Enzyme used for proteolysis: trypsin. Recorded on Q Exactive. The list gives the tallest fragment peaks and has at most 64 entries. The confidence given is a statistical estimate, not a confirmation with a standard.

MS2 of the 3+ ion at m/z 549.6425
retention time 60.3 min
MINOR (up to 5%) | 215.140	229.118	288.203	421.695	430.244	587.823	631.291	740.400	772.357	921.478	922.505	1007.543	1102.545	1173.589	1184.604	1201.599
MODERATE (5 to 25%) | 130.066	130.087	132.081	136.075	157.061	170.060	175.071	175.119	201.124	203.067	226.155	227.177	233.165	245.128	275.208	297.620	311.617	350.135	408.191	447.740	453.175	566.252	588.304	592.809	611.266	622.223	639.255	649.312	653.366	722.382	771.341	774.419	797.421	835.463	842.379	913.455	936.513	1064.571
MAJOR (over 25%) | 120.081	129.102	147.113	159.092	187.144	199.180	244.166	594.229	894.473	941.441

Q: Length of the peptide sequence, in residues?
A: A total of 15 residues.

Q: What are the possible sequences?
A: LLLDQGATINAFDKK
Probability: 0.99

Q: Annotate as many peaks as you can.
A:
120.08,F immonium
129.10,y1-H2O
130.09,y1-NH3
147.11,y1
199.18,a2
227.18,b2
275.21,y2
587.82,y11-H2O²⁺
588.30,y11-NH3²⁺
722.38,y6
835.46,y7
936.51,y8
1007.54,y9
1064.57,y10